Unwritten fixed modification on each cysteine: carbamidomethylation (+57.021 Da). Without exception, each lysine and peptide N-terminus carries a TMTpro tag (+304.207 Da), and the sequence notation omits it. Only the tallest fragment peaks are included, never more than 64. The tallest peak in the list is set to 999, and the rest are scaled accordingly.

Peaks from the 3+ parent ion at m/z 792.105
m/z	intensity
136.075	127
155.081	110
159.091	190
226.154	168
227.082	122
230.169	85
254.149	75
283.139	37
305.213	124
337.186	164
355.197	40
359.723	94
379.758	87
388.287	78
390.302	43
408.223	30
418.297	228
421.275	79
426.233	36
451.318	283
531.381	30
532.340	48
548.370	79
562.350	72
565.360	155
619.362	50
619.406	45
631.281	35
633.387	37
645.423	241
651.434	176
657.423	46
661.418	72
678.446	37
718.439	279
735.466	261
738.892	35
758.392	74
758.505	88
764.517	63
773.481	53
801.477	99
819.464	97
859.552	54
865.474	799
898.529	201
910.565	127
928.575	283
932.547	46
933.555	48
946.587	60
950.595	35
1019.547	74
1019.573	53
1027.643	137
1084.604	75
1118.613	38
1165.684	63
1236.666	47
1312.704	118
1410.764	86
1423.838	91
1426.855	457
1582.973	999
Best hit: LGSVGM(+15.99)PGVTAWYGLNK [firm]
PTMs: oxidation on M6
Elemental formula: C96[13C]14H174N22[15N]4O29S
Calculated monoisotopic mass: 2373.3012 Da
Share of listed intensity explained: 41%
Bond coverage: 13 of 16
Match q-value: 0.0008
Cleavage: one end was not made by the enzyme
Annotated peaks:
- 451.318: y1
- 565.360: y2
- 678.446: y3
- 735.466: y4
- 898.529: y5
- 1084.604: y6
- 418.297: b1
- 562.350: b3
- 661.418: b4
- 718.439: b5
- 865.474: b6
- 1019.547: b8
- 1118.613: b9
- 359.723: y4-NH3^2+
- 801.477: b6-CH4SO
- 390.302: a1
- 254.149: int. PGV
- 355.197: int. PGVT
- 426.233: int. PGVTA
- 136.075: imm(Y)
- 159.091: imm(W)
- 305.213: whole tag

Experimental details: The peptides come from proteins digested with trypsin. Instrument used: Orbitrap Exploris 480. Where isotope peaks gave a fragment's charge, it was converted to its singly charged m/z.